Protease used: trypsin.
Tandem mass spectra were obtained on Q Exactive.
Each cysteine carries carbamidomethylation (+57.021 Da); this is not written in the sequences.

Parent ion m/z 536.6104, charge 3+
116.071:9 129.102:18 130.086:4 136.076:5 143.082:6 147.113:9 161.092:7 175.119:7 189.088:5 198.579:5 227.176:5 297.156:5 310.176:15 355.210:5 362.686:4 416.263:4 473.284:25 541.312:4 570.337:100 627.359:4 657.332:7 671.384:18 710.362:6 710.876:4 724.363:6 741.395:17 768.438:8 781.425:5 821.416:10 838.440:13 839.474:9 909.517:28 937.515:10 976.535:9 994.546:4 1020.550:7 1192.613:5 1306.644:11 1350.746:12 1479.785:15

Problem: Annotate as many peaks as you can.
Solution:
ion	m/z
y1 +K	147.113
y3 +AH	355.210
y5 +SV	541.312
y7 +VQ	768.438
y8 +A	839.474
y9 +H	976.535
y11 +SE	1192.613
y12 +N	1306.644
b2 +ST	189.088
y1-H2O	129.102
y1-NH3	130.086
a2	161.092

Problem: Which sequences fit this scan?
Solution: STLNSEHAVQSVAHK (firm)
Probably co-isolated: KETRPEPVTPGAAVR (3+, m/z 536.63): y1 175.119, y4 416.263, y5 473.284, y6 570.337, y7 671.384, b6 741.395, b7 838.440, b8 937.515, y13 1350.746